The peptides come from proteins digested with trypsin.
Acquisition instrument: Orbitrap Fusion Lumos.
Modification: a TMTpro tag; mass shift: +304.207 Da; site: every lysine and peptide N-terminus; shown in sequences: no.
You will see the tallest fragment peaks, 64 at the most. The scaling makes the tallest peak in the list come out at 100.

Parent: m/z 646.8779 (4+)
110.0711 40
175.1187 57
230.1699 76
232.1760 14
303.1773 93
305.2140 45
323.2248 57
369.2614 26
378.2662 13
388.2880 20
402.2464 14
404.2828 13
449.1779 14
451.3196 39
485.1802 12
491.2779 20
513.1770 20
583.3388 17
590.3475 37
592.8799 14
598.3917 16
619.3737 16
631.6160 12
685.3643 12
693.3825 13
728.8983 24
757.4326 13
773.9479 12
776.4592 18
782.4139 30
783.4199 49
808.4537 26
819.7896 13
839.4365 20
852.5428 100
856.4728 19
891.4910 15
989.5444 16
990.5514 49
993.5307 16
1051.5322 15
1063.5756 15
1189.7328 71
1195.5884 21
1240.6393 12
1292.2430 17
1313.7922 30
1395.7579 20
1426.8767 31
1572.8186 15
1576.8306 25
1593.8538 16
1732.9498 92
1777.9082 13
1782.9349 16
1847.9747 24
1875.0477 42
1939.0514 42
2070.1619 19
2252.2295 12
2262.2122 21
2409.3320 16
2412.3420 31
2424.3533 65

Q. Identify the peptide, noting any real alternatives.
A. KDGEEIDKNQINIR
Chance of being right: 99%
Close rivals: none

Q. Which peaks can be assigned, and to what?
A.
y1	175.1187
y3	402.2464
y6	757.4326
y7	1189.7328
y10^2	773.9479
y12	1732.9498
y13	1847.9747
b1^2	369.2614
b2	852.5428
b7	1395.7579
b10	2070.1619
whole tag	305.2140

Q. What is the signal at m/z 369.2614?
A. The ion b1^2 gives the peak at m/z 369.2614; it corresponds to the first residue (K), charge 2+.

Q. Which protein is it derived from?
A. Myosin-binding protein C, slow-type (Mybpc1, A0A571BEN1), residues 844 to 857.

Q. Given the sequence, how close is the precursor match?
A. A theoretical m/z of 646.8773 puts the error at +0.9 ppm.